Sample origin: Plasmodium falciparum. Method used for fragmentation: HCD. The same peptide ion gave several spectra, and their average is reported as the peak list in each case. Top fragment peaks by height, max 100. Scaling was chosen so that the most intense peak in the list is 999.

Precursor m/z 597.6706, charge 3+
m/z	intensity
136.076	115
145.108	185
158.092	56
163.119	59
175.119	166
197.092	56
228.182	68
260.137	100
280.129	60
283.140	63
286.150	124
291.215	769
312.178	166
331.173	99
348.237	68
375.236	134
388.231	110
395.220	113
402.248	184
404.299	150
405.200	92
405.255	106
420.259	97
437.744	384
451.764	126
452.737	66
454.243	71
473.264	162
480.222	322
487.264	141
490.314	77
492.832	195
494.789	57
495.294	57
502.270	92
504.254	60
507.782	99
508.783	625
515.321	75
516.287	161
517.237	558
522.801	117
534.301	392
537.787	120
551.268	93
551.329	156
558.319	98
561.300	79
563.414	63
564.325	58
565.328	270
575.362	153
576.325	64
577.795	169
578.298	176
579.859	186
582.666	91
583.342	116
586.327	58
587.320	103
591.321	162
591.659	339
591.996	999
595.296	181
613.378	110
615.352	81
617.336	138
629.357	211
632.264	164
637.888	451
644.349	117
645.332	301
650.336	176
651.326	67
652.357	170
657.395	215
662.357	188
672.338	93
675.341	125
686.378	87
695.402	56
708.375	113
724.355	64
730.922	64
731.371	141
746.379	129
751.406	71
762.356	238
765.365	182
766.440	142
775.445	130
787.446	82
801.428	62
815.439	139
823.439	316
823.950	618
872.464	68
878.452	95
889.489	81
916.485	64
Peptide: (+144.10)-DAADK(+144.10)LNIQNEK(+144.10)
Conf.: 99%
Runners-up: none
Share of listed intensity explained: 42% | Cleavages seen: 11 of 11 | Residues whose order the peaks leave open: none
Explained peaks: 592.00 precursor-NH3+++, 291.22 y1, 508.78 b7++, 517.24 b4, 637.89 y8++, 534.30 y3, 645.33 y4-NH3, 565.33 b8++, 629.36 b9++, 662.36 y4, 145.11 tag ion, 402.25 y2-H2O, 516.29 y3-H2O, 766.44 y11++, 775.45 y5, 451.76 b6++, 644.35 y4-H2O, 395.22 b5++, 388.23 int. DK(+144.10), 260.14 b1, 331.17 b2, 420.26 y2, 686.38 b10++, 615.35 int. DK(+144.10)LN, 889.49 y6, 872.46 y6-NH3, 730.92 y10++, 695.40 y9++